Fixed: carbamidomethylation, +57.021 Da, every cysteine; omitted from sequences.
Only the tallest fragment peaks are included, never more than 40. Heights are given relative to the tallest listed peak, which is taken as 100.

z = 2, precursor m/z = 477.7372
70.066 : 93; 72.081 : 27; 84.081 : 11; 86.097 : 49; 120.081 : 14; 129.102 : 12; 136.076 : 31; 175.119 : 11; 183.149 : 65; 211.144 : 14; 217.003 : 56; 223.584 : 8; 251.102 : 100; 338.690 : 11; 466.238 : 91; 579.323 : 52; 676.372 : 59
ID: DYPISFGR, probability 0.99
Molecular formula: C44H63N11O13
Bond coverage: 4 of 7
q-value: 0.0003
Species: Streptococcus mutans
Order taken from the database: D1-Y2, S5-G7
Assigned peaks: 175.119 y1; 466.238 y4; 579.323 y5; 676.372 y6; 338.690 y6^2+; 251.102 a2; 183.149 int. PI-CO; 211.144 int. PI; 70.066 Imm-P; 86.097 Imm-L/I; 120.081 Imm-F; 136.076 Imm-Y

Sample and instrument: Derived from Streptococcus mutans serotype C. Recorded for this sample: material: cytoplasmic membrane; medium: Terleckyj defined medium; genotype: sfp deletion. Protein digestion was performed with trypsin. What were the spectra measured on? Q Exactive HF.